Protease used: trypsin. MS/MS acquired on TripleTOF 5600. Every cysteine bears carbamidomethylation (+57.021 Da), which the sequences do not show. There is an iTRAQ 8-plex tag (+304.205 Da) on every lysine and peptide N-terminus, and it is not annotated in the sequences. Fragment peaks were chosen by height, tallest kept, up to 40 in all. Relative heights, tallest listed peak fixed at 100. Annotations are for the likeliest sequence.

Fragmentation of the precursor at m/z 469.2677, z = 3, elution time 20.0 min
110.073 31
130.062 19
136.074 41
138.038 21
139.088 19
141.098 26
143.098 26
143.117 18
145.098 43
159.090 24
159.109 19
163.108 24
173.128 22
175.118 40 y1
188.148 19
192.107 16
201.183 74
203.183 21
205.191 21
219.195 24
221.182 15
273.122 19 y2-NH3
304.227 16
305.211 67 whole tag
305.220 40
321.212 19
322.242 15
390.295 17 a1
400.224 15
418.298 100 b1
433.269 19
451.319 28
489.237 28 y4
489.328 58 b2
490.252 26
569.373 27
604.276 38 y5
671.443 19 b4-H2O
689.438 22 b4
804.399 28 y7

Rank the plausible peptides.
IALSIDAQDR, 99%

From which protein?
T-complex protein 1 subunit gamma (Ahy_B05g074222, A0A444YY87), residues 138 to 147.

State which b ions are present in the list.
b1, b2 and b4.

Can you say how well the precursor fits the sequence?
The deviation from the calculated m/z of 469.2699 is -4.7 ppm.

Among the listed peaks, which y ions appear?
y1, y4, y5 and y7.